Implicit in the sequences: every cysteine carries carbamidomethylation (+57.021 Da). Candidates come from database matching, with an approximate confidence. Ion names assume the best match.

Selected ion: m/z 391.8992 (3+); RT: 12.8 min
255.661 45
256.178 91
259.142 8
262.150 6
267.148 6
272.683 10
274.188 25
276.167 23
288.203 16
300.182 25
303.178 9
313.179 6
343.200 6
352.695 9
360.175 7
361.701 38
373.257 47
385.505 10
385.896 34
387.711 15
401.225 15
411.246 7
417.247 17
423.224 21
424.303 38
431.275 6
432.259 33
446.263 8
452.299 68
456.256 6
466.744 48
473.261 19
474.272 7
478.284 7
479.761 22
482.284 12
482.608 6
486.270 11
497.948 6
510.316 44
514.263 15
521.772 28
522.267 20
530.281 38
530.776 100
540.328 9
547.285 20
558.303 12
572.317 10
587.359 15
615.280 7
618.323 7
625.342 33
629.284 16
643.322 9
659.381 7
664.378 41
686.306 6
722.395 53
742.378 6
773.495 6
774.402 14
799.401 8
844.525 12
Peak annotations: 274.188 = y2, 373.257 = y3, 510.316 = y4, 255.661 = y4²⁺, 625.342 = y5, 313.179 = y5²⁺, 722.395 = y6, 361.701 = y6²⁺, 256.178 = b2, 452.299 = b4, 664.378 = b6, 401.225 = b7²⁺, 352.695 = y6-H2O²⁺, 424.303 = a4, 385.896 = p-H2O³⁺
Call: RVPVPDHVVR
Posterior probability: 99%
Modifications: none
Elemental formula: C52H88N18O13
Mass error: -1.7 ppm
Explained intensity: 44%
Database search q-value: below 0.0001
Protein: ATPase, AAA family (MXAN_6610, Q1CXZ5)
Protein positions: 238-247
Organism: Myxococcus xanthus
Probably co-isolated: IDRELDGVTR (3+), giving 276.167 = y2, 432.259 = y4, 514.263 = b4, 547.285 = y5, 742.378 = b6, 799.401 = b7

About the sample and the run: Sample origin: Myxococcus xanthus DK 1622. Sample conditions: strain: DK1622 background; material: cells. Enzyme used for proteolysis: trypsin. Spectra were acquired by HCD fragmentation; the instrument was Orbitrap Exploris 480.